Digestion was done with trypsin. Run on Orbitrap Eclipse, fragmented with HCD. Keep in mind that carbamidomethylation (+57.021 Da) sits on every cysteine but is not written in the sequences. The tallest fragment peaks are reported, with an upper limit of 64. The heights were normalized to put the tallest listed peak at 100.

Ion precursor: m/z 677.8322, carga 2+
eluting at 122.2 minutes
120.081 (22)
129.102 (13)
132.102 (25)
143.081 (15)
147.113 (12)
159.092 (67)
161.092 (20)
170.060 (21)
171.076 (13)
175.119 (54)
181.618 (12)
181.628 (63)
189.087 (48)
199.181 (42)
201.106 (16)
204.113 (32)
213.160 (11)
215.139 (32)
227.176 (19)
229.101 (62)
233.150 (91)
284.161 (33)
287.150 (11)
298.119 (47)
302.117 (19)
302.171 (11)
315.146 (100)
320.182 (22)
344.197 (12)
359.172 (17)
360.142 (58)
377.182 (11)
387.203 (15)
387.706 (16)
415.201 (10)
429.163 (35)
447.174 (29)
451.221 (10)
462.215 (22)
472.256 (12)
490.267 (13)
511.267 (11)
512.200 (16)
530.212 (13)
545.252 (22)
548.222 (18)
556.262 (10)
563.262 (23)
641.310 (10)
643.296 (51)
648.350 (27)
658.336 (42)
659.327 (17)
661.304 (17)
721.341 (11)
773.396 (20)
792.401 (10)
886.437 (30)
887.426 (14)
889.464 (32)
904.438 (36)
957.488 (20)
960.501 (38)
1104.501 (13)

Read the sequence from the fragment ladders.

The 2+ precursor ion, m/z 677.8322, has neutral mass 1353.650 Da.

y series, reading in from the C-terminus, initial value water plus a proton (19.018):
y1 132.102: +113.084 = L/I
y2 233.150: +101.048 = T
y3 320.182: +87.032 = S
y4 451.221: +131.039 = M
y? 792.401: +341.180 = an unassigned stretch
Last y ion to whole peptide (MH+): 562.26 = an unassigned stretch

b fragments, read from the N-terminus, starting with one proton (1.007):
b2 315.146: +314.139 = a gap that could be Q + W
b3 462.215: +147.069 = F
b4 563.262: +101.047 = T
b6 773.396: +210.134 = a gap that could be L/I + P
b7 904.438: +131.042 = M

Together the steps give <gap 314.139>FT<gap 210.134>MMSTL, with each open stretch written as its mass. Any L could be I.

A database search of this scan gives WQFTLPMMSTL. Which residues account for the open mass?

The gap of 314.139 is WQ, calculated 314.138.
The gap of 210.134 is LP, calculated 210.137.
Total: 1353.646 Da calculated, 1353.650 Da from the precursor.

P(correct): 99%
Explained peaks: y1+ (132.102), y2+ (233.150), y3+ (320.182), y4+ (451.221), y7+ (792.401), b2+ (315.146), b3+ (462.215), b4+ (563.262), b6+ (773.396), b7+ (904.438), y2-H2O+ (215.139), y3-H2O+ (302.171), y6-H2O+ (661.304), b2-NH3+ (298.119), b4-H2O+ (545.252), b5-H2O+ (658.336), b7-H2O+ (886.437), b9-H2O+ (1104.501), a2+ (287.150), int ST-CO (161.092), int ST-H2O (171.076), int ST (189.087), int PM-CO (201.106), int PM (229.101), int QFT-H2O (359.172), int PMM (360.142), int QFT (377.182), int PMMS (447.174), int QFTL (490.267), int PMMST (548.222), imm. F (120.081), imm. W (159.092)